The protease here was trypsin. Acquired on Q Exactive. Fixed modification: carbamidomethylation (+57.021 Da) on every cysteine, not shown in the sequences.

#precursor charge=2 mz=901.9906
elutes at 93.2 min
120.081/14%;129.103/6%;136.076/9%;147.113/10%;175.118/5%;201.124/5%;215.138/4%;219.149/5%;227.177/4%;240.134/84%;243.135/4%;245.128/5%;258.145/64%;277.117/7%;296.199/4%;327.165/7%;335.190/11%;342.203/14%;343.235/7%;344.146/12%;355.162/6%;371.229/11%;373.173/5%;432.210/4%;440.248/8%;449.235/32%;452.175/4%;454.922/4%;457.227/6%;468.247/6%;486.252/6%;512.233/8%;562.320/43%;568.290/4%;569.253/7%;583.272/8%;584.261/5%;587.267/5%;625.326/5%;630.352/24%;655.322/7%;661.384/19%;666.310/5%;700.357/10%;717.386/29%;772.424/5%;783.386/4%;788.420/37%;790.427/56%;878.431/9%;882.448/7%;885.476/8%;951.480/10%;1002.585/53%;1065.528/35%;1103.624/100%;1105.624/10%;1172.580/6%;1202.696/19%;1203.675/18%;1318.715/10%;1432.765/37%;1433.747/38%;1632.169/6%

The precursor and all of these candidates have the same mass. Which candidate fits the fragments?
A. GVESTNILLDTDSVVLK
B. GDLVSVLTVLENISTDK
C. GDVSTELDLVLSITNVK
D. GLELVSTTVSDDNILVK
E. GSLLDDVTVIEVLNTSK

E = GSLLDDVTVIEVLNTSK. Matched b and y fragment ions: 2 for A, 1 for B, 2 for C, 1 for D and 14 for E.

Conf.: 99%
Assignments: y1-H2O 129.103, y1 147.113, int. SL 201.124, int. IE-CO 215.138, int. LL 227.177, b3-H2O 240.134, int. IE 243.135, b3 258.145, y3 335.190, int. LLD 342.203, a4 343.235, int. LDD 344.146, b4 371.229, y4-NH3 432.210, y4 449.235, int. LLDD 457.227, b5-H2O 468.247, b5 486.252, y5 562.320, b6-H2O 583.272, y6 661.384, b7 700.357, y7-H2O 772.424, b8-H2O 783.386, y7 790.427, b9-H2O 882.448, y9 1002.585, y10 1103.624, y11 1202.696, y13 1432.765